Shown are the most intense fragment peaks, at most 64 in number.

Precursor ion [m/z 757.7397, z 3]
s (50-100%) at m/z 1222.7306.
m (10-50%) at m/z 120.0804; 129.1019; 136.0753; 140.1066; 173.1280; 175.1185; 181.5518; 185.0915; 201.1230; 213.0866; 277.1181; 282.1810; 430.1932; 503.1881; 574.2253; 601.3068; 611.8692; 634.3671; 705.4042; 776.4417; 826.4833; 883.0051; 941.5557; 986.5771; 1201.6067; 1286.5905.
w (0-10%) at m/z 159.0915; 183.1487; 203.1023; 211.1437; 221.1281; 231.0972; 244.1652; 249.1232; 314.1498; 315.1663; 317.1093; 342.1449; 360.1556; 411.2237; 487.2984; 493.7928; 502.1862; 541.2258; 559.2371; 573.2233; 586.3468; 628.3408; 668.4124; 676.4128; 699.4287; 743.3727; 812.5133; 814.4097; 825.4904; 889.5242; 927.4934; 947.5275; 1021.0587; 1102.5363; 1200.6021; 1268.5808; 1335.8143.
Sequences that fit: {"ETFEDSNLIPK[+56.0262]EILWRPK": "strong"}
Elemental formula: C105H163N25O31
Theoretical neutral mass: 2270.1947 Da
Precursor error: +1.1 ppm
Matched intensity: 44%
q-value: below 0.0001
Order not shown by the fragments: E1-T2, S6-L8, P10-K11, W15-R16, P17-K18
Assigned peaks: {"imm. F": 120.0804, "y1-18": 129.1019, "imm. W": 159.0915, "a2": 203.1023, "b2-18": 213.0866, "b2": 231.0972, "y2": 244.1652, "SNL internal": 315.1663, "DSN internal": 317.1093, "b3-18": 360.1556, "PK[+56.0262]E internal": 411.2237, "DSNL internal": 430.1932, "y4": 586.3468, "y9^2+": 611.8692, "y10^2+": 668.4124, "y5": 699.4287, "y6": 812.5133, "y13^2+": 825.4904, "y14^2+": 883.0051, "y7": 941.5557, "y15^2+": 947.5275, "y16^2+": 1021.0587, "y9": 1222.7306, "y10": 1335.8143}

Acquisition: The study's record names Escherichia coli and Homo sapiens. The peptides result from digestion with trypsin. Acquisition details: instrument Orbitrap Eclipse, fragmentation HCD.